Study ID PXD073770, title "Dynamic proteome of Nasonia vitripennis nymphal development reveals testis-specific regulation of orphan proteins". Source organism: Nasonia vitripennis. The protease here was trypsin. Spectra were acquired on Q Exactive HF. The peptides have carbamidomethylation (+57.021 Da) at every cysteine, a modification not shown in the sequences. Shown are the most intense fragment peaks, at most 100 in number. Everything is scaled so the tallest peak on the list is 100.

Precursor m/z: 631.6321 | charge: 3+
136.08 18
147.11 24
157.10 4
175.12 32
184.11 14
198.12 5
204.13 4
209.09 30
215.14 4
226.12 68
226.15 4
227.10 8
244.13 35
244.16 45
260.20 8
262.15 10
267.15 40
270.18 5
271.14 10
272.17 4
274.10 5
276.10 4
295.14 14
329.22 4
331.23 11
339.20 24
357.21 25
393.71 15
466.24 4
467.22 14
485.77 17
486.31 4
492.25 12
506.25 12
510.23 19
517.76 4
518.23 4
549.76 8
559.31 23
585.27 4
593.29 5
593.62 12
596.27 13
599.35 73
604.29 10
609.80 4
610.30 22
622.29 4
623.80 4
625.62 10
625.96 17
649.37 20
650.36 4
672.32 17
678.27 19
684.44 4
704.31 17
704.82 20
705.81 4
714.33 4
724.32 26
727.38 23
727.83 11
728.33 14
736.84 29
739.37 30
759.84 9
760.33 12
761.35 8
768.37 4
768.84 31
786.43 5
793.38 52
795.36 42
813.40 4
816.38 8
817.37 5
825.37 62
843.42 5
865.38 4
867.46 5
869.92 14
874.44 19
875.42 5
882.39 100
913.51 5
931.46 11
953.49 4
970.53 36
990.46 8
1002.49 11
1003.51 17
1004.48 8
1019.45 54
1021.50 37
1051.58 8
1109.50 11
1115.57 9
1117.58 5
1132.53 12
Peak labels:
y1 +R: 175.12
y3 +YE: 467.22
y4 +E: 596.27
y5 +Q: 724.32
y6 +A: 795.36
y7 +S: 882.39
y8 +H: 1019.45
y8(2+): 510.23
y9 +L: 1132.53
y11(2+) +M[Oxidation]Q: 704.31
y12(2+) +E: 768.84
y13(2+) +L: 825.37
y14(3+) +K: 593.29
b2 +DK: 244.13
b3 +L: 357.21
b6 +EM[Oxidation]Q: 761.35
b7 +L: 874.44
b8(2+) +H: 506.25
b9(2+) +S: 549.76
y7-17: 865.38
y10-17(2+): 622.29
y11-64(2+): 672.32
y12-64(2+): 736.84
y12-18(2+): 759.84
y12-17(2+): 760.33
y13-64(2+): 793.38
y13-18(2+): 816.38
b2-18: 226.12
b2-17: 227.10
b3-18: 339.20
b12-18(2+): 704.82
a3: 329.22
parent-64(3+): 610.30
parent-18(3+): 625.62
parent-17(3+): 625.96
int(M[Oxidation]Q): 276.10
int(LEM[Oxidation]Q): 518.23
imm Y: 136.08
Candidate: DKLEM[Oxidation]QLHSAQEYER
Confidence: 99%
Competing matches: none
PTMs: oxidation on M5
Elemental formula: C79H125N23O29S
Calculated monoisotopic mass: 1891.8734 Da
Error: +0.6 ppm
Intensity explained: 53%
Order not shown by the fragments: M5-Q6, Y13-E14